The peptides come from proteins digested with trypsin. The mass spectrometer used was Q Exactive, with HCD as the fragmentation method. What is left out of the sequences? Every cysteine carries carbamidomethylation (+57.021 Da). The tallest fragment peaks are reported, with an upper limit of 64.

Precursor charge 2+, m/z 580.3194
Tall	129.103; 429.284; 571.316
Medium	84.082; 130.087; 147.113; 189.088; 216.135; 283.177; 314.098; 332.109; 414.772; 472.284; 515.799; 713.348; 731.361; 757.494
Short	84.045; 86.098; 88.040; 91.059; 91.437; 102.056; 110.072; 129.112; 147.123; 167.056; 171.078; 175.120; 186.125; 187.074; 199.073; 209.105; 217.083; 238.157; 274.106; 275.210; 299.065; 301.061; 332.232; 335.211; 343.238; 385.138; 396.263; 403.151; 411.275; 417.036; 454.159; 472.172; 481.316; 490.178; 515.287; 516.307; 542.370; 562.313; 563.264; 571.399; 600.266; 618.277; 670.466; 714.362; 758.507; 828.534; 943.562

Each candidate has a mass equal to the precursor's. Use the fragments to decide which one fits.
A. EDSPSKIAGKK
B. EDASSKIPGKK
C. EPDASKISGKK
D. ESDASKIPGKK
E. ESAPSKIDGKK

D; ESDASKIPGKK. Matched b and y ion counts: 7 for A, 12 for B, 4 for C, 18 for D and 7 for E.

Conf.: 99%
Matched peaks:
* 147.113 = y1+
* 275.210 = y2+
* 332.232 = y3+
* 429.284 = y4+
* 542.370 = y5+
* 670.466 = y6+
* 757.494 = y7+
* 828.534 = y8+
* 414.772 = y8++
* 943.562 = y9+
* 472.284 = y9++
* 515.799 = y10++
* 217.083 = b2+
* 332.109 = b3+
* 403.151 = b4+
* 490.178 = b5+
* 618.277 = b6+
* 731.361 = b7+
* 129.103 = y1-H2O+
* 130.087 = y1-NH3+
* 411.275 = y4-H2O+
* 199.073 = b2-H2O+
* 314.098 = b3-H2O+
* 385.138 = b4-H2O+
* 472.172 = b5-H2O+
* 600.266 = b6-H2O+
* 713.348 = b7-H2O+
* 102.056 = a1+
* 189.088 = a2+
* 571.316 = precursor-H2O++
* 186.125 = int(GK)
* 187.074 = int(DA)
* 216.135 = int(SK)
* 274.106 = int(SDA)
* 283.177 = int(PGK)
* 396.263 = int(KIPG)
* 84.045 = E-H2O immonium
* 84.082 = K-NH3 immonium
* 86.098 = L/I immonium
* 88.040 = D immonium